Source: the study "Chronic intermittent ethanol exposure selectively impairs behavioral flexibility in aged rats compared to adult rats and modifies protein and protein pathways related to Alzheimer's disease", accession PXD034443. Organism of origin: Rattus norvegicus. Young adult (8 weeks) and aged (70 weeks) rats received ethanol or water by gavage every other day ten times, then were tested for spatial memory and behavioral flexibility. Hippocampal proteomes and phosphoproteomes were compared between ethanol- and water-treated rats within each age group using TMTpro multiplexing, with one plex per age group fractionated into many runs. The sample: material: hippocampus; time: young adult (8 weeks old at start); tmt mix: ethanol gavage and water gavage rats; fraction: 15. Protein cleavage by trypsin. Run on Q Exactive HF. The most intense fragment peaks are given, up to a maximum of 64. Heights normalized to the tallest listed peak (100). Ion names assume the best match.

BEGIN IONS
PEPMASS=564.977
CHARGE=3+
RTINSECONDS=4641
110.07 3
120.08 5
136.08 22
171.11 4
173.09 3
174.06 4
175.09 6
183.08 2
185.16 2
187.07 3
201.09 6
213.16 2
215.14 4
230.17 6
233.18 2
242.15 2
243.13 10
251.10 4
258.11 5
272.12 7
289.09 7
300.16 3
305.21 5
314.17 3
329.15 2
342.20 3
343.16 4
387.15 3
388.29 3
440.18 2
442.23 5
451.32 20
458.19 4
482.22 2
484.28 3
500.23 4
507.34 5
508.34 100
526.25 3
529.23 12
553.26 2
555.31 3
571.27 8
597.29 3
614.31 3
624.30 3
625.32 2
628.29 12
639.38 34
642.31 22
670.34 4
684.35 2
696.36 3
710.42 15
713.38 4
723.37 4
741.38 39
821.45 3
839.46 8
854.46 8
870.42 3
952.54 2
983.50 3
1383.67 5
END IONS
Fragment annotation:
mz,ion
451.32,y1 +K[TMTpro]
508.34,y2 +G
639.38,y3 +M
710.42,y4 +A
839.46,y5 +E
952.54,y6 +I
171.11,b2 +IG
300.16,b3 +E
500.23,b5 +AE
571.27,b6 +A
642.31,b7 +A
741.38,b8 +V
854.46,b9 +I
983.50,b10 +E
821.45,y5-H2O
482.22,b5-H2O
553.26,b6-H2O
624.30,b7-H2O
723.37,b8-H2O
614.31,a7
713.38,a8
173.09,int EA-CO
183.08,int EA-H2O
185.16,int VI-CO
187.07,int GE
201.09,int EA
213.16,int VI
215.14,int IE-CO
242.15,int AAV
243.13,int IE
258.11,int GEA
272.12,int AEA
314.17,int IEA
343.16,int AEAA
387.15,int GEAE
305.21,cleaved tag
Best candidate: IGEAEAAVIEAMGK[TMTpro], probability 0.99
Chemical formula: C67[13C]7H126N16[15N]2O24S
Explained intensity: 72%
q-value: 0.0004
Species: Rattus norvegicus
Order not fixed by the main ion series: I1-G2, A4-E5